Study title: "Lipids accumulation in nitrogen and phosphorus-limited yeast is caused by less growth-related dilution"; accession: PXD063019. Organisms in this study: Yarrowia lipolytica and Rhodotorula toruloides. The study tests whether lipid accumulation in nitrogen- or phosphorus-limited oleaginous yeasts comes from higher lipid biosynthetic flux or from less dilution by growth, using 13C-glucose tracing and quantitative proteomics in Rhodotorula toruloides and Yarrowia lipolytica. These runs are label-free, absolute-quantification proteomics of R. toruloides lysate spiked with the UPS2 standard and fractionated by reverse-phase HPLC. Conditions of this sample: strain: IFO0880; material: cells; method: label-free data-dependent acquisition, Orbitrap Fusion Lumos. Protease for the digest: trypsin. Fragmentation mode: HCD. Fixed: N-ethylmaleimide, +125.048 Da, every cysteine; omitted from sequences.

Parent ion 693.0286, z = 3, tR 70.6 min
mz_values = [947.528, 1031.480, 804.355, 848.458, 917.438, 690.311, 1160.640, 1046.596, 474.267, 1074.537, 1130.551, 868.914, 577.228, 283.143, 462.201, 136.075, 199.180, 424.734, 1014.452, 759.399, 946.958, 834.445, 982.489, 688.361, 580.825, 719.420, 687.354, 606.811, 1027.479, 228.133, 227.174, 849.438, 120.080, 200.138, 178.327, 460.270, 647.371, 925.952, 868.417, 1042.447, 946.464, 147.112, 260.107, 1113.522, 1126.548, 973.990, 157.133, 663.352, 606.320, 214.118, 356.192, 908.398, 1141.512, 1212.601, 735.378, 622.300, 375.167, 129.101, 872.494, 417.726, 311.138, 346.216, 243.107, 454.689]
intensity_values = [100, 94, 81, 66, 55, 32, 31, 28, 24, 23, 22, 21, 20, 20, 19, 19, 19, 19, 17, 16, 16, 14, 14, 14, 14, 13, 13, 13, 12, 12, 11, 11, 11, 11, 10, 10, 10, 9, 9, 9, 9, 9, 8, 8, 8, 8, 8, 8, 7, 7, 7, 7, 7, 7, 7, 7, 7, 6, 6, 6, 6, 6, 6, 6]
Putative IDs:
1) ILQAHGVEVVNLNLDSCK (prob. 99%)
Modified residues: only the fixed ones
Elemental formula: C90H149N25O29S
Precursor error: -1.6 ppm
Intensity explained: 68%
Fragment assignments: 947.528 [b9]; 1031.480 [y8]; 804.355 [y6]; 848.458 [b8]; 917.438 [y7]; 690.311 [y5]; 1160.640 [b11]; 1046.596 [b10]; 474.267 [b9^2+]; 1130.551 [y9]; 577.228 [y4]; 462.201 [y3]; 199.180 [a2]; 424.734 [b8^2+]; 1014.452 [y8-17]; 982.489 [y17^2+]; 580.825 [b11^2+]; 719.420 [b7]; 687.354 [parent-17^3+]; 228.133 [internal NL]; 227.174 [b2]; 200.138 [internal NL-28]; 925.952 [y16^2+]; 147.112 [y1]; 1113.522 [y9-17]; 973.990 [y17-17^2+]; 214.118 [internal VN]; 1212.601 [y10-17]; 375.167 [y2]; 129.101 [y1-18]